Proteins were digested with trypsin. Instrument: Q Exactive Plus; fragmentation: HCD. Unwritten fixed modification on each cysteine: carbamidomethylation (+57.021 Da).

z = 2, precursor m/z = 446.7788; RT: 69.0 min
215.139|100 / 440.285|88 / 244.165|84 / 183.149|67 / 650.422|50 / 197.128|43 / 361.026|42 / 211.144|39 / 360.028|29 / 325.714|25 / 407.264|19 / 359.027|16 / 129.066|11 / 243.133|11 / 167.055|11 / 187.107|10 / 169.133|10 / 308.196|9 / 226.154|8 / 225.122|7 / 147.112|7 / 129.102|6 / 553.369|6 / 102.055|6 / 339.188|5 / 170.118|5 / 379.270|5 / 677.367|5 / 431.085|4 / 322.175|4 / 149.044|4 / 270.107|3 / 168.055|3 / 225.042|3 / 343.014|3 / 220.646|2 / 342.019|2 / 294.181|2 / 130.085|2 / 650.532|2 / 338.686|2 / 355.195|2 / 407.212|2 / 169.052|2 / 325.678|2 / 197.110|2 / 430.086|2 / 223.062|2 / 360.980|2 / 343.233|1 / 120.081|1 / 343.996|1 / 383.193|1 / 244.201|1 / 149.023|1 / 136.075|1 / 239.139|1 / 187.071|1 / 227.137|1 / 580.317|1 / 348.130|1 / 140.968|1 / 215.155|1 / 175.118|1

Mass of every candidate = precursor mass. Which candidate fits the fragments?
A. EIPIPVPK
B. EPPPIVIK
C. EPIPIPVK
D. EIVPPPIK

A

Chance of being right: 0.99
Ions assigned: 102.055 is a1 | 129.102 is y1-H2O | 130.085 is y1-NH3 | 147.112 is y1 | 169.133 is PV-CO internal | 183.149 is IP-CO internal | 197.128 is PV internal | 211.144 is IP internal | 215.139 is a2 | 220.646 is y4^2+ | 225.122 is b2-H2O | 226.154 is y2-H2O | 227.137 is y2-NH3 | 243.133 is b2 | 244.165 is y2 | 294.181 is PVP internal | 308.196 is PIP internal | 322.175 is b3-H2O | 325.714 is y6^2+ | 343.233 is y3 | 407.264 is PIPV internal | 440.285 is y4 | 553.369 is y5 | 650.422 is y6